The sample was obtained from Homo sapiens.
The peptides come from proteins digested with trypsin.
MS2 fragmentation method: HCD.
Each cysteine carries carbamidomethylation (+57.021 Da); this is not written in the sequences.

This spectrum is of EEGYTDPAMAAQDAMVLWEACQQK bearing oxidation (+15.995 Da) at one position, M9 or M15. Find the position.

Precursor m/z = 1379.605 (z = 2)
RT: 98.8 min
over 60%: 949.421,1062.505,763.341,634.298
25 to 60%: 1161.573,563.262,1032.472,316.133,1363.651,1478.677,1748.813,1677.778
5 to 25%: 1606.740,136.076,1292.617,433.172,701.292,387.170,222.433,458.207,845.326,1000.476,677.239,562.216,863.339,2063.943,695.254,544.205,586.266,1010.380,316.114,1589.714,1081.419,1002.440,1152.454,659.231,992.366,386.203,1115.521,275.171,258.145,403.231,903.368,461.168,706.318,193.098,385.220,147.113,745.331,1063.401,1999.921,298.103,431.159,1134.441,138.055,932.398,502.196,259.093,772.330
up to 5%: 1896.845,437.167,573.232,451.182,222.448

Assigned site M9: EEGYTDPAM(+15.99)AAQDAMVLWEACQQK. Ion evidence (y(11) at 1363.651, y(12) at 1478.677 and y(15) at 1748.813) fits M9, not M15.

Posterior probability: 90%
Fragment matches:
- 949.421: y(7)
- 1062.505: y(8)
- 763.341: y(6)
- 634.298: y(5)
- 1161.573: y(9)
- 563.262: y(4)
- 1032.472: y(18)^2
- 316.133: PAM(+15.99) internal
- 1363.651: y(11)
- 1478.677: y(12)
- 1748.813: y(15)
- 1677.778: y(14)
- 1606.740: y(13)
- 136.076: immonium Y
- 1292.617: y(10)
- 387.170: PAM(+15.99)A internal
- 458.207: PAM(+15.99)AA internal
- 845.326: b(8)-H2O
- 1000.476: y(18)-CH4SO^2
- 677.239: b(6)-H2O
- 562.216: b(5)-H2O
- 863.339: b(8)
- 2063.943: y(18)
- 695.254: b(6)
- 586.266: PAM(+15.99)AAQ internal
- 1010.380: b(9)
- 316.114: b(3)
- 1589.714: y(13)-NH3
- 1081.419: b(10)
- 1152.454: b(11)
- 992.366: b(9)-H2O
- 386.203: y(3)-NH3
- 275.171: y(2)
- 258.145: y(2)-NH3
- 403.231: y(3)
- 461.168: b(4)-H2O
- 385.220: y(3)-H2O
- 147.113: y(1)
- 745.331: y(6)-H2O
- 1063.401: b(10)-H2O
- 298.103: b(3)-H2O
- 431.159: DPAM(+15.99) internal
- 1134.441: b(11)-H2O
- 932.398: y(7)-NH3
- 259.093: b(2)
- 437.167: GYTD internal
- 451.182: EGYT internal